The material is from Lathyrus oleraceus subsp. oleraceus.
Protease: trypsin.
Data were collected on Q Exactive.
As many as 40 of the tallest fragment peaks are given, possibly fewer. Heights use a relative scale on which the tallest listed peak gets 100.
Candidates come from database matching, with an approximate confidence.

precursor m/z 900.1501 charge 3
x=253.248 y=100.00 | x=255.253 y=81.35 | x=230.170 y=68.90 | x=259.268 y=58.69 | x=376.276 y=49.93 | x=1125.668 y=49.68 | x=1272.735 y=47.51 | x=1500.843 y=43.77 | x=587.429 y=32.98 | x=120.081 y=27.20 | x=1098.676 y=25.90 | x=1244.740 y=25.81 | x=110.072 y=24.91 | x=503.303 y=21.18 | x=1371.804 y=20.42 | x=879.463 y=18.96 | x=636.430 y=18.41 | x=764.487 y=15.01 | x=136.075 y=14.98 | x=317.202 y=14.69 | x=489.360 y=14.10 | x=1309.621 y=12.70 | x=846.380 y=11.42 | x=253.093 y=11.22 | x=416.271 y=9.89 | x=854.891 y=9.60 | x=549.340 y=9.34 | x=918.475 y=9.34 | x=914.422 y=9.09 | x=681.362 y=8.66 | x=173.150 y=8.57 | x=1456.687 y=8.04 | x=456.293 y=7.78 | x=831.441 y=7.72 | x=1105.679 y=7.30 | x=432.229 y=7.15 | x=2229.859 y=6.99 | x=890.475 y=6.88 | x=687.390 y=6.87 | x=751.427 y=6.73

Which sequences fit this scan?
1) [TMT6plex]-SVSPSGSSYNNFHDLIQFIK[TMT6plex]: 99%

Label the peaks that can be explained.
y1 376.28
y2 489.36
y3 636.43
y4 764.49
y7 1105.68
b1 317.20
b2 416.27
b3 503.30
b5 687.39
b7 831.44
b8 918.48
b11 1309.62
b12 1456.69
b14^2+ 854.89
y9-18 1371.80
b14-17^2+ 846.38
a8 890.48
imm H 110.07
imm F 120.08
imm Y 136.08
tag ion 230.17

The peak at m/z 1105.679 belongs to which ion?
The peak at m/z 1105.679 belongs to y7, i.e. the last 7 residues (DLIQFIK), charge 1+.

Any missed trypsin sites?
Zero missed sites.

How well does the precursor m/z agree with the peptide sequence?
The error is +4.3 ppm, given a calculated m/z of 900.1462.